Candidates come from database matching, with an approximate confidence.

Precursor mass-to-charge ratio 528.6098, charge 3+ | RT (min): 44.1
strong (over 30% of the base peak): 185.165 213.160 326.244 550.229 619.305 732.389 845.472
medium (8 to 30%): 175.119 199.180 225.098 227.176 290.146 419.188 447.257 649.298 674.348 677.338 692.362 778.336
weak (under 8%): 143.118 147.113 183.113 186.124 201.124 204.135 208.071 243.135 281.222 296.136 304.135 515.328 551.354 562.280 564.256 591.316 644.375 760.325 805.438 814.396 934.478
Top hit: SHAIFTIHLC[+57.0215]QTR
Confidence: 90%
PTMs: carbamidomethylation on C10; Calculated mass: 1582.8038 Da; Precursor error: +2.4 ppm; Share of listed intensity explained: 7%; Bonds covered: 6 of 12; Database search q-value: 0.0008
Annotation: 175.119 (y1+); 225.098 (b2+); 296.136 (b3+); 564.256 (y4+); 677.338 (y5+); 814.396 (y6+)
Further peaks fit a co-eluting peptide: VIILGDSGVGK, charge 2, m/z 529.32; its peaks: 147.113 (y1+); 204.135 (y2+); 213.160 (b2+); 326.244 (b3+); 447.257 (y5+); 562.280 (y6+); 619.305 (y7+); 732.389 (y8+); 845.472 (y9+)

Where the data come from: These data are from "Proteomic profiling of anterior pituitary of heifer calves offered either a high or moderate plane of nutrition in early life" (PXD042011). Sampled organism(s): Bos taurus. Sample details: material: anterior pituitary; time: 21 weeks of age. Proteolysis: trypsin. These are HCD spectra acquired on Q Exactive HF.